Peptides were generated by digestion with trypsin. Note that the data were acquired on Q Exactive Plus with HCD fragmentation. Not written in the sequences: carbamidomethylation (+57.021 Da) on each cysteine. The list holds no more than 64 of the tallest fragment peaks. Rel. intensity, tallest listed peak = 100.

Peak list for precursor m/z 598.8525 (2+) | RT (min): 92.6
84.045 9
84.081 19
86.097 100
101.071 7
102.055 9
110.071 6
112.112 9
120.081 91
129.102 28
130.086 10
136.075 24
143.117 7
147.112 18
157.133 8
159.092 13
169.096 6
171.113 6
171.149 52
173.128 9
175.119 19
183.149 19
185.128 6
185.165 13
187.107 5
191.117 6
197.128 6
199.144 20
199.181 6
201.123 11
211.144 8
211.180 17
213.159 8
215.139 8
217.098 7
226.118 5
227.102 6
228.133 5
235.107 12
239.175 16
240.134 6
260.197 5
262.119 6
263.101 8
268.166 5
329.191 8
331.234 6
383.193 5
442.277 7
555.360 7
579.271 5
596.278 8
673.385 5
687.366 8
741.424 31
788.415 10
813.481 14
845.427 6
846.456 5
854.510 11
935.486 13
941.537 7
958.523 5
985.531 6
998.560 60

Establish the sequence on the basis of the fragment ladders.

Precursor record: m/z 598.8525 | charge 2+ | neutral mass 1195.690 Da.

The y-ion series, read from the C-terminus, with a start of 19.018 (water plus a proton):
y1 175.119: +156.101 = R
y3 329.191: +154.072 = maybe G + P; order not shown
y4 442.277: +113.086 = L/I
y5 555.360: +113.083 = L/I
y? 741.424: +186.064 = maybe W, or A + D, or E + G; order not shown
y? 854.510: +113.086 = L/I
y? 941.537: +87.027 = S
y? 998.560: +57.023 = G
Delta (MH+ - last y): 198.14 = maybe V + V

These steps get as far as [gap 198.14]GSL[gap 186.064]LL[gap 154.072]R, leaving the gaps open. Read L as L or I.

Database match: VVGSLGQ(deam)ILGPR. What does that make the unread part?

VV accounts for the 198.14 gap (calc. 198.137).
GQ(deam) accounts for the 186.064 gap (calc. 186.064).
GP accounts for the 154.072 gap (calc. 154.074).
Calculated mass 1195.692 Da; observed 1195.690 Da.

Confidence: 0.98
Annotated peaks: 175.119: y1 | 329.191: y3 | 442.277: y4 | 555.360: y5 | 741.424: y7 | 854.510: y8 | 941.537: y9 | 998.560: y10 | 199.144: b2 | 171.149: a2 | 268.166: internal LGP | 86.097: immonium L/I